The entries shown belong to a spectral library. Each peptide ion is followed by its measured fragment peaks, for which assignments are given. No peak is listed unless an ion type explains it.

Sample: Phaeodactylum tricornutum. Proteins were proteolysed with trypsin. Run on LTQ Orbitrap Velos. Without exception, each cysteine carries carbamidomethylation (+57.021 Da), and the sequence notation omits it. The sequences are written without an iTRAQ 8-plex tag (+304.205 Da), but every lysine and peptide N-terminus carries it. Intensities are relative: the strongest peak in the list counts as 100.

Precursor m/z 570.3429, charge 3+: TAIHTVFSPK
  (110.071, 78) [imm(H)]
  (239.114, 8) [internal HT]
  (274.688, 17) [y2++]
  (305.209, 17) [tag ion]
  (364.222, 79) [b4++]
  (405.741, 100) [b5-H2O++]
  (414.746, 93) [b5++]
  (441.277, 30) [y5++]
  (451.315, 34) [y1+]
  (455.275, 26) [b6-H2O++]
  (464.281, 15) [b6++]
  (477.294, 39) [b2+]
  (537.810, 6) [b7++]
  (548.367, 95) [y2+]
  (551.319, 6) [y7-H2O++]
  (562.385, 14) [a3+]
  (564.339, 27) [p-H2O+++]
  (572.321, 11) [b8-H2O++]
  (590.378, 87) [b3+]
  (635.400, 32) [y3+]
  (727.436, 10) [b4+]
  (782.467, 47) [y4+]
  (881.544, 16) [y5+]
  (982.583, 14) [y6+]
ID confidence: near certain

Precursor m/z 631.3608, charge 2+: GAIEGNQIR
  (101.071, 12) [imm(Q)]
  (112.087, 9) [imm(R-NH3)]
  (175.119, 100) [y1+]
  (271.177, 12) [y2-NH3+]
  (288.203, 52) [y2+]
  (300.131, 8) [internal GNQ]
  (305.210, 23) [tag ion]
  (362.232, 27) [b1+]
  (405.274, 16) [a2+]
  (433.268, 37) [b2+]
  (546.353, 19) [b3+]
  (587.324, 40) [y5+]
  (675.394, 18) [b4+]
  (716.368, 19) [y6+]
  (829.451, 16) [y7+]
  (846.465, 9) [b6+]
  (900.486, 13) [y8+]
ID confidence: near certain

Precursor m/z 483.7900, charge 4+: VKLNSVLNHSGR
  (110.071, 10) [imm(H)]
  (160.087, 5) [y3++]
  (228.620, 10) [y4++]
  (285.640, 6) [y5++]
  (305.210, 11) [tag ion]
  (319.171, 14) [y3+]
  (342.184, 13) [y6++]
  (404.280, 7) [b1+]
  (456.233, 21) [y4+]
  (475.327, 20) [b3++]
  (479.290, 35) [p-H2O++++]
  (479.539, 100) [p-NH3++++]
  (479.789, 78) [p-NH3++++ 13C]
  (510.298, 6) [y11+++]
  (532.355, 16) [b4++]
  (538.667, 6) [b9+++]
  (566.865, 19) [b5-H2O++]
  (570.274, 37) [y5+]
  (575.870, 42) [b5++]
  (616.397, 6) [b6-H2O++]
  (616.898, 7) [b6-NH3++]
  (625.404, 40) [b6++]
  (681.941, 10) [b7++]
  (683.358, 36) [y6+]
  (738.964, 13) [b8++]
  (869.445, 5) [y8+]
ID confidence: very likely